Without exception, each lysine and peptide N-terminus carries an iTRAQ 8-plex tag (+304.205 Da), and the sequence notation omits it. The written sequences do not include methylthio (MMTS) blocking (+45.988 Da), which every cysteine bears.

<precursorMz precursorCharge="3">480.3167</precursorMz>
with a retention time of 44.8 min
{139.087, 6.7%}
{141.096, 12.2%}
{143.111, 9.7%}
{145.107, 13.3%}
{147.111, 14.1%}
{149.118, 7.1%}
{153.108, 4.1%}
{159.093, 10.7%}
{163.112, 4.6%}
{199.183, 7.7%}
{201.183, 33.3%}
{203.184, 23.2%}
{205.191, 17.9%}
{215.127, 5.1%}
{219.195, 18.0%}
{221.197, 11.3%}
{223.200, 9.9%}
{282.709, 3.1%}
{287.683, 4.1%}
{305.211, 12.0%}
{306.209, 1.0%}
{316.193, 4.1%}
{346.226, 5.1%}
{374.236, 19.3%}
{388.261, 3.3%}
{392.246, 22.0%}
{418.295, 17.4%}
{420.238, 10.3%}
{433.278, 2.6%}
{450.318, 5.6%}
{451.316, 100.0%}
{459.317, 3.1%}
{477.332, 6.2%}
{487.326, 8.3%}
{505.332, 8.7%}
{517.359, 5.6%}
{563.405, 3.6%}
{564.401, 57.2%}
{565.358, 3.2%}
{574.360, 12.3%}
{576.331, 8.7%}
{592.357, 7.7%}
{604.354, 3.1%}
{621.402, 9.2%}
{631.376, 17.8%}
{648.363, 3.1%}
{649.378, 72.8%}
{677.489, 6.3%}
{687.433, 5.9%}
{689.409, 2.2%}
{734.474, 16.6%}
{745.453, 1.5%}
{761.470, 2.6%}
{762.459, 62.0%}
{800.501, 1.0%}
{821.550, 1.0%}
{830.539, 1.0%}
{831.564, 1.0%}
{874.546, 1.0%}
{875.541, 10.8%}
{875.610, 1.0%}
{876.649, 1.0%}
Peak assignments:
  451.316 y1
  564.401 y2
  282.709 y2++
  677.489 y3
  392.246 b1
  505.332 b2
  592.357 b3
  649.378 b4
  762.459 b5
  875.541 b6
  487.326 b2-H2O
  574.360 b3-H2O
  631.376 b4-H2O
  477.332 a2
  734.474 a5
  305.211 whole tag
Ranked matches:
- SLSGLILK (confident)
Mods: only the fixed ones | Formula: C52[13C]14H119N15[15N]2O17 | Theoretical neutral mass: 1437.9380 Da | Intensity explained: 55% | Order not shown by the fragments: none

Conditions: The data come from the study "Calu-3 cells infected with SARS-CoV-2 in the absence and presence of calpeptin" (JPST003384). Origin (species): Homo sapiens. The sample: strain: Calu-3; material: cells. Cleaved with trypsin. MS used: TripleTOF 5600.